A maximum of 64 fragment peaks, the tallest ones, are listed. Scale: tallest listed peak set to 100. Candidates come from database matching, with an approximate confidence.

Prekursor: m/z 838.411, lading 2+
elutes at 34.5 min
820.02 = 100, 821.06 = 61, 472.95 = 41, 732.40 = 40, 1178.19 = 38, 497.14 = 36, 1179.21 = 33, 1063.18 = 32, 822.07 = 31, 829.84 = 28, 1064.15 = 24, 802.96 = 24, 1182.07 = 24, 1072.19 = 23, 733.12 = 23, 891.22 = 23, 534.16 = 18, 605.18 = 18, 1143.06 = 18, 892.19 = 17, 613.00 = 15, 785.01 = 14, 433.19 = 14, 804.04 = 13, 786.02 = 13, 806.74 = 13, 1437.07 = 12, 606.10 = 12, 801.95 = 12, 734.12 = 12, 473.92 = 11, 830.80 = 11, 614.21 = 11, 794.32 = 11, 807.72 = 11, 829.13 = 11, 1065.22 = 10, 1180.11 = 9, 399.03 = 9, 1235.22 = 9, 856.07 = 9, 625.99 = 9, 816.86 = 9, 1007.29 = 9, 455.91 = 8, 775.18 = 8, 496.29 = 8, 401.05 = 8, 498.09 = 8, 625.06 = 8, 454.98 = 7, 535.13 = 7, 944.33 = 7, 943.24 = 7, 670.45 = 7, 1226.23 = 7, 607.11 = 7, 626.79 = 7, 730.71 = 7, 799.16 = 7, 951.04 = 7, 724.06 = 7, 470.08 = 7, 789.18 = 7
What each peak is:
433.19 y5
534.16 y6
605.18 y7
733.12 y8
820.02 y9
891.22 y10
1063.18 y12
1178.19 y13
732.40 y16²⁺
613.00 b6
785.01 b8
856.07 b9
943.24 b10
1226.23 b13-NH3
470.08 a5
829.13 prec-H2O²⁺
535.13 y6 13C
734.12 y8 13C
821.06 y9 13C
1064.15 y12 13C
1179.21 y13 13C
Top candidate: IVDGLDGDASQATTAGGK
Match probability: 99%
Chemical formula: C68H114N20O29 | Calculated mass: 1674.8061 Da | Intensity explained: 48% | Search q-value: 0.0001 | Neutral mass: 1674.807 Da

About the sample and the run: The proteins had been digested by trypsin. Fragmented by CID. Expect fragment mass errors of up to 0.5 m/z.